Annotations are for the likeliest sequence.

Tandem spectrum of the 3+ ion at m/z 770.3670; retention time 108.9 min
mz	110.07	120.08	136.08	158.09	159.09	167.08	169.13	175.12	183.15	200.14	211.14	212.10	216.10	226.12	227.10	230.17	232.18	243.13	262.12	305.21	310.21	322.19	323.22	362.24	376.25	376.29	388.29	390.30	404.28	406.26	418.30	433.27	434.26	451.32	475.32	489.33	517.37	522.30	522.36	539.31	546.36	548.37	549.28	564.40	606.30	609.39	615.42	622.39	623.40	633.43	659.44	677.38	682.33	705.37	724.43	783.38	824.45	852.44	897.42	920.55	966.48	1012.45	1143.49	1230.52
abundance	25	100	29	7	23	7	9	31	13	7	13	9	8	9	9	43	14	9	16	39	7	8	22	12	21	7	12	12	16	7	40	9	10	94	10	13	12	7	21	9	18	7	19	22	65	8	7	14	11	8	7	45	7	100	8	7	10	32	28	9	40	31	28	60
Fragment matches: y1 = 175.12 | y2 = 322.19 | y4 = 522.30 | y5 = 682.33 | y6 = 783.38 | y7 = 897.42 | y8 = 1012.45 | y9 = 1143.49 | y10 = 1230.52 | b1 = 434.26 | b2 = 549.28 | b3 = 606.30 | b4 = 705.37 | b5 = 852.44 | b6 = 966.48 | y1-NH3 = 158.09 | a1 = 406.26 | a4 = 677.38 | a5 = 824.45 | int NT = 216.10 | int FN = 262.12 | immonium F = 120.08 | cleaved tag = 305.21
Best hit: [+304.2071]-EDGVFNISMDNTC[+57.0215]SLFR
Conf.: 0.99
PTMs: a TMTpro tag on the N-terminus and carbamidomethylation on C13
Backbone bonds with an ion: 15 of 16
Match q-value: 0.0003
Protein's organism: Mus musculus
Neutral mass: 2308.079 Da

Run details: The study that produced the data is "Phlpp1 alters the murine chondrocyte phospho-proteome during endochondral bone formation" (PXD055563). The sample analysed here came from Mus musculus. Recorded for this sample: material: chondrocytes; extract: total protein (unenriched); fraction: 02. Enzymatic digestion was performed using trypsin. Measured on Orbitrap Fusion Lumos.